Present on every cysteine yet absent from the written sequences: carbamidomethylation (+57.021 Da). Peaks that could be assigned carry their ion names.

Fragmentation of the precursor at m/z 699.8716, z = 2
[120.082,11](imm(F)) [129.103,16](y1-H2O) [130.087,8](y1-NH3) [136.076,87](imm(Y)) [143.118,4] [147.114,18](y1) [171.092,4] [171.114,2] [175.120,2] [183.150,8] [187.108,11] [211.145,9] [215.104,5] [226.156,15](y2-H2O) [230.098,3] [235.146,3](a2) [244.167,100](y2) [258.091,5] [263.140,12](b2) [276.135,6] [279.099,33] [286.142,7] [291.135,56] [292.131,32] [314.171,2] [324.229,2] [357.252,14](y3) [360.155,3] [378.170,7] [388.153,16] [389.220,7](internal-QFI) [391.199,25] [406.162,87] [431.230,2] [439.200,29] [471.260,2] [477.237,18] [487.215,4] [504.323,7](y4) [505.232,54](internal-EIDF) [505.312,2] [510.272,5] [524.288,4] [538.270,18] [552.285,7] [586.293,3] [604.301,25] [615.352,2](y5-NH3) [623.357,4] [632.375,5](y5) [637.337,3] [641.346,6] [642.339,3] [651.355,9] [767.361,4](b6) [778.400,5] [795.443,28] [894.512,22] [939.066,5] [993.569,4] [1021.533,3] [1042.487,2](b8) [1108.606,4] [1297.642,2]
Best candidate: VYEIDFQFIPK (prob. 99%)
Theoretical neutral mass: 1397.7231 Da; Precursor mass error: +4.0 ppm; Backbone bonds with an ion: 6 of 10; Order not shown by the fragments: V1-Y2, E3-F6

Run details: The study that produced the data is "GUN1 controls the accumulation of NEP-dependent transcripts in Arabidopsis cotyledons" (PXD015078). Species: Arabidopsis thaliana. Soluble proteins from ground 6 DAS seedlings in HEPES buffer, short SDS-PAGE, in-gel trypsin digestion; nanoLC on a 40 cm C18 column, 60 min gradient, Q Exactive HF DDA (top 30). Sample conditions: strain: Col-0; genotype: wild type; material: seedlings (cotyledons); treatment: none (no lincomycin); time: 6 days after sowing; extract: soluble protein fraction. Proteolysis was carried out with trypsin.